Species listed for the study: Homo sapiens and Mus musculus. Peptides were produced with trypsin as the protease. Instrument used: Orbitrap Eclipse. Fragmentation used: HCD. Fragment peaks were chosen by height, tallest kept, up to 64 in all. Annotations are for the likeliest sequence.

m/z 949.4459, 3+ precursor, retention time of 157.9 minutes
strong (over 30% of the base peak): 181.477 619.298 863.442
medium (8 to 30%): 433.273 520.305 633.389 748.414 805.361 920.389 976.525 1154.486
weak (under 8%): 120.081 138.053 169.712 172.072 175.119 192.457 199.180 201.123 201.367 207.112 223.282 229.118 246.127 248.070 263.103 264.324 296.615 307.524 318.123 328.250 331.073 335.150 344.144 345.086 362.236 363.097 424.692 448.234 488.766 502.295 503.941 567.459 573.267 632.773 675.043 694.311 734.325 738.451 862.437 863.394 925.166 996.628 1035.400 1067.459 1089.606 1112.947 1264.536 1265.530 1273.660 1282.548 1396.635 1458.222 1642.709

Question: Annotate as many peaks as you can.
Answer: 175.119: y1 +R, 335.150: y2 +C[Carbamidomethyl], 448.234: y3 +L, 619.298: y5 +GN, 734.325: y6 +D, 805.361: y7 +A, 920.389: y8 +D, 1067.459: y9 +F, 1154.486: y10 +S, 1282.548: y11 +Q, 1642.709: y14 +SC[Carbamidomethyl]I, 362.236: b1 +[TMTpro]-G, 433.273: b2 +A, 520.305: b3 +S, 633.389: b4 +L, 748.414: b5 +D, 863.442: b6 +D, 976.525: b7 +L, 1089.606: b8 +I, 318.123: y2-NH3, 1264.536: y11-H2O, 1265.530: y11-NH3, 632.773: y11-H2O²⁺, 502.295: b3-H2O, 1273.660: b10-H2O, 172.072: int GN, 201.123: int SL, 229.118: int LD, 248.070: int SC[Carbamidomethyl], 263.103: int FD, 344.144: int LDD, 345.086: int DSC[Carbamidomethyl]-H2O, 363.097: int DSC[Carbamidomethyl], 120.081: immonium F

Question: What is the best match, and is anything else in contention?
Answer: [TMTpro]-GASLDDLIDSC[Carbamidomethyl]IQSFDADGNLC[Carbamidomethyl]R
Chance of being right: 99%
Not ruled out: none in contention

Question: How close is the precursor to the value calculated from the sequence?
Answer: Taking 949.4467 as the calculated m/z, the error equals -0.9 ppm.

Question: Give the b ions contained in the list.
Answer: b1, b2, b3, b4, b5, b6, b7 and b8.

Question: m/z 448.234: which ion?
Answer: Assignment for m/z 448.234: y3, i.e. the last 3 residues (LCR), charge 1+.